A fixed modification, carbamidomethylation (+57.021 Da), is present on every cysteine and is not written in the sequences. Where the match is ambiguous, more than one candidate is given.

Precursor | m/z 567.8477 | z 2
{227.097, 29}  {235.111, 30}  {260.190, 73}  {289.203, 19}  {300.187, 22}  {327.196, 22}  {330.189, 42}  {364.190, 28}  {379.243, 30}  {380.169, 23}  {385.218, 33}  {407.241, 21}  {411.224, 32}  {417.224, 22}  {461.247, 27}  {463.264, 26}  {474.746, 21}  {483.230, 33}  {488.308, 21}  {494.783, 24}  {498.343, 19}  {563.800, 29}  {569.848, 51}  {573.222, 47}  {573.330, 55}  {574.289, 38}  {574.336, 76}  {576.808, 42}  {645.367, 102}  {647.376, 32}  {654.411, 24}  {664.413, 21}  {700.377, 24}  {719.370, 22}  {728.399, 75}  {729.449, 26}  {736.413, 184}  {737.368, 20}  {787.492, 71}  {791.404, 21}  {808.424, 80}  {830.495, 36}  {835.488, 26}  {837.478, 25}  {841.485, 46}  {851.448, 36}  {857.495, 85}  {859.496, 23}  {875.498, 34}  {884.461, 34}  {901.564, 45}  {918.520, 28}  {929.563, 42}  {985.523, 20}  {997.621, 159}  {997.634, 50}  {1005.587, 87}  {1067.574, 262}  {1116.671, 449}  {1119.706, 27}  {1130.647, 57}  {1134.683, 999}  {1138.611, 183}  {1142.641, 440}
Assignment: HPLSVLLDLK (0.90)
Mods: none
Molecular formula: C53H91N13O14
Precursor mass error: +0.0 ppm
Share of listed intensity explained: 27%
Cleavages seen: 4 of 9
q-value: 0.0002
Neutral mass: 1133.681 Da
Order not fixed by the main ion series: P2-L3, S4-L6, L7-D8, L9-K10
Labelled peaks: 330.19 = b3-H2O, 417.22 = b4-H2O, 488.31 = y4, 787.49 = y7, 857.50 = b8-H2O, 875.50 = b8, 997.63 = y9, 1134.68 = precursor

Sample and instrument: Origin (species): Mus musculus. Proteolysis: trypsin. The experiment used timsTOF Pro 2 as its mass spectrometer. Fragment m/z values are singly charged equivalents where a charge could be assigned, and as recorded otherwise.